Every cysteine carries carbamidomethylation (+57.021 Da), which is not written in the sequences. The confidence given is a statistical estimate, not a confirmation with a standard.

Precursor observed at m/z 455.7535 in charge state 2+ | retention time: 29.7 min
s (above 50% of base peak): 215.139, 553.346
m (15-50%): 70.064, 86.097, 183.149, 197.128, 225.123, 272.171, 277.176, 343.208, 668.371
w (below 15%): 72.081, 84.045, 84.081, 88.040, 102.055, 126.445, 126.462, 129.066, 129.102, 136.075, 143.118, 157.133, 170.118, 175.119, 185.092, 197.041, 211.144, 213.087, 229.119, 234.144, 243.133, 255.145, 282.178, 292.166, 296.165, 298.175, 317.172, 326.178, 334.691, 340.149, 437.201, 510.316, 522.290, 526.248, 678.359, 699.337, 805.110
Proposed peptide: EIDPIAPR
Reliability: firm, 99%
Modifications: none
Chemical formula: C40H67N11O13
Calculated mass: 909.4920 Da
Mass error: +0.5 ppm
Intensity explained: 83%
Backbone bonds with an ion: 5 of 7
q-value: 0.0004
Neutral mass: 909.492 Da
Order not fixed by the main ion series: E1-I2, P4-I5
Ion assignments: 175.12 y1 | 272.17 y2 | 343.21 y3 | 553.35 y5 | 277.18 y5^2+ | 668.37 y6 | 334.69 y6^2+ | 243.13 b2 | 255.15 y2-NH3 | 326.18 y3-NH3 | 225.12 b2-H2O | 340.15 b3-H2O | 437.20 b4-H2O | 102.06 a1 | 215.14 a2 | 183.15 internal-PI-CO | 185.09 internal-DP-CO | 211.14 internal-PI | 213.09 internal-DP | 229.12 internal-ID | 70.06 imm P | 84.05 imm E-H2O | 86.10 imm L/I | 88.04 imm D

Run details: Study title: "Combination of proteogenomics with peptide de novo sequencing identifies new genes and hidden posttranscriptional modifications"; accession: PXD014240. Biological source: Sordaria macrospora. Sample details: strain: R19027 (wild type); genotype: wild type; genome: PRJNA391581; material: mycelium; time: 7 days; medium: BMM liquid medium; method: trypsin digestion, pH 8. Cleaved with trypsin.